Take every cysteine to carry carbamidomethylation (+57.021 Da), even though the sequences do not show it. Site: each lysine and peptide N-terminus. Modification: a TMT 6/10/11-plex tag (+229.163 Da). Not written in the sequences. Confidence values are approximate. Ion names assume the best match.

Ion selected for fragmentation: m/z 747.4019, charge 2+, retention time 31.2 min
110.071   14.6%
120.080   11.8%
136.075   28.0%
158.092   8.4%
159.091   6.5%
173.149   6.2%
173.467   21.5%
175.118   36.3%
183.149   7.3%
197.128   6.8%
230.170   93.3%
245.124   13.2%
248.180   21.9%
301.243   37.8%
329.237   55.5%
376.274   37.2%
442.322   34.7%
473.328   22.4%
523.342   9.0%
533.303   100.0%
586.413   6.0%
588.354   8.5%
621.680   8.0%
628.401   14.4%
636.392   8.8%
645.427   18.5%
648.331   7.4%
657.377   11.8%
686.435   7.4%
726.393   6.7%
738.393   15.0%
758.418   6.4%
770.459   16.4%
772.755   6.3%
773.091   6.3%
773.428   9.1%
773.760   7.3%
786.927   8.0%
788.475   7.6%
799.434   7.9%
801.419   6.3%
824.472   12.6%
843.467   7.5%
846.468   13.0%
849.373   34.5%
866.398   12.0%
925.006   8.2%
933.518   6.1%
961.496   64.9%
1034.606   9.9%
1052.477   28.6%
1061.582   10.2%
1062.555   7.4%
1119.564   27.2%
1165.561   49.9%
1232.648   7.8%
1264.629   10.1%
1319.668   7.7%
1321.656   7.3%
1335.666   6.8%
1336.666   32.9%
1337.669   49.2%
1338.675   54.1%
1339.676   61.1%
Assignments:
* 175.118 = y(1)
* 533.303 = y(5)
* 648.331 = y(6)
* 866.398 = y(7)
* 1052.477 = y(8)
* 1165.561 = y(9)
* 329.237 = b(1)
* 442.322 = b(2)
* 628.401 = b(3)
* 846.468 = b(4)
* 961.496 = b(5)
* 1119.564 = b(7)
* 1232.648 = b(8)
* 1319.668 = b(9)
* 158.092 = y(1)-NH3
* 245.124 = y(2)-NH3
* 849.373 = y(7)-NH3
* 301.243 = a(1)
* 738.393 = prec-H2O(2+)
* 159.091 = imm W
* 230.170 = tag ion
Ranking:
* VLWW(diox)DTGLSR (confidence 0.90)
Mods: dioxidation on W4
Monoisotopic mass: 1492.7877 Da
Mass error: +1.0 ppm
Share of listed intensity explained: 52%
Bonds covered: 8 of 9
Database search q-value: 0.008
From protein: NADH dehydrogenase (Ubiquinone)-like protein (CTHT_0048740, G0SB35)
Location: 290-299
Measured neutral mass: 1492.789 Da
Residues whose order the peaks leave open: T6-G7

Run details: Species: Thermochaetoides thermophila. The sample: strain: CGMCC 3.17990; material: mycelium; medium: CCM medium; time: 3 days growth; temperature: 30, 50 and 55 °C mixed in one TMT set; fraction: 8. Protein digestion was performed with trypsin. Which instrument and fragmentation? Q Exactive Plus and HCD.